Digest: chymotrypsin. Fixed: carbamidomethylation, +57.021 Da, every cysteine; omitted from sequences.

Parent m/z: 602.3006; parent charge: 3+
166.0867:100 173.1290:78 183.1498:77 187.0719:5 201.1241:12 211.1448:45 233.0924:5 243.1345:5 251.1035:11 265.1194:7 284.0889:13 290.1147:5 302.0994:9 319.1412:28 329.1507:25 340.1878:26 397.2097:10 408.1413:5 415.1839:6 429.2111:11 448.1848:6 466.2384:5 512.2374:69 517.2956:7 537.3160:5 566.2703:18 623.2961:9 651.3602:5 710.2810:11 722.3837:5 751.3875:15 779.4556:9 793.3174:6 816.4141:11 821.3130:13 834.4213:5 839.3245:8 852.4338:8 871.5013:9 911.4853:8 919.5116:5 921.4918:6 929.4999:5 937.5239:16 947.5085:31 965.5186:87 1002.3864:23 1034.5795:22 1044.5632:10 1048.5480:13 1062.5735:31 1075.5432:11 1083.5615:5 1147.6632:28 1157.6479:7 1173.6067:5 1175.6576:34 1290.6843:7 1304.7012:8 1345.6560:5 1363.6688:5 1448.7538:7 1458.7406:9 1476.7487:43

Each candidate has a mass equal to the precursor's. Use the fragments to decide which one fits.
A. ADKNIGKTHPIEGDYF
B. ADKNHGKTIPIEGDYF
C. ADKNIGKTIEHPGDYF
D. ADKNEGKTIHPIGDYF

The answer is B, ADKNHGKTIPIEGDYF.

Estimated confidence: very high, 99%
Fragment assignments: {"y1": 166.0867, "b9": 965.5186, "internal IP-CO": 183.1498, "internal PIEGD": 512.2374, "internal IP": 211.1448, "b14": 1476.7487, "b11": 1175.6576, "b10": 1062.5735, "b9-H2O": 947.5085, "a11": 1147.6632, "internal PIE": 340.1878, "y2": 329.1507, "a10": 1034.5795, "b5": 566.2703, "a9": 937.5239, "b7": 751.3875, "internal EGD-H2O": 284.0889, "b4": 429.2111, "b10-H2O": 1044.5632, "internal PIEG": 397.2097, "b6": 623.2961, "b14-H2O": 1458.7406, "internal EGD": 302.0994, "b8": 852.4338, "b12": 1304.7012, "a14": 1448.7538, "b11-H2O": 1157.6479, "internal IEGD": 415.1839, "b8-H2O": 834.4213, "b2": 187.0719, "internal IE": 243.1345}